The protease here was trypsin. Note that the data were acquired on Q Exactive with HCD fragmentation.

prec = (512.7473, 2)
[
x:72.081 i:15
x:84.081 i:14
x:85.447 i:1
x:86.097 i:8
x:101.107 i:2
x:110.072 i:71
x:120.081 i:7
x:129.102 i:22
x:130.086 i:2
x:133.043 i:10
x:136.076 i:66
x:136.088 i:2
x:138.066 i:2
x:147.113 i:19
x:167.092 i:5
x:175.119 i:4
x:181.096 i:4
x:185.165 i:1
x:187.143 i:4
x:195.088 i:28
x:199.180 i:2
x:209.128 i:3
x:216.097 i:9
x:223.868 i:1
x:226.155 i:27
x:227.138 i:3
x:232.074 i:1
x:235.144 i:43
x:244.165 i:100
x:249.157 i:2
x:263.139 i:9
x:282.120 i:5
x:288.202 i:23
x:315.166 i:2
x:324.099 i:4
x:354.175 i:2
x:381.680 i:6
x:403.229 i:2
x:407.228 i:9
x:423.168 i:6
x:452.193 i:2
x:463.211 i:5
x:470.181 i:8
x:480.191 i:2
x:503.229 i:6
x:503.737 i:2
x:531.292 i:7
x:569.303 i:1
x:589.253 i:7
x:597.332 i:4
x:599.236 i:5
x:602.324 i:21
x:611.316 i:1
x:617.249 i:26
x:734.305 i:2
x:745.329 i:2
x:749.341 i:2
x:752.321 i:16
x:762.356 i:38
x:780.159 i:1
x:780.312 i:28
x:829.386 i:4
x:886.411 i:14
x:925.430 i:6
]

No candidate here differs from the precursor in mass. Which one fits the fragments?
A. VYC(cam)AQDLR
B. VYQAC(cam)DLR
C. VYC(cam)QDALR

VYC(cam)AQDLR, choice A. b and y ion matches: 11 for A, 8 for B and 9 for C.

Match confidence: near certain, 99%
Ion assignments:
imm(Y)	136.08
a2	235.14
y6	762.36
y2	288.20
y5	602.32
imm(V)	72.08
imm(C(cam))	133.04
b2	263.14
imm(L/I)	86.10
y4	531.29
y7	925.43
b3	423.17
y6^2	381.68
y7^2	463.21
y1	175.12
y6-NH3	745.33
y3	403.23
prec-H2O^2	503.74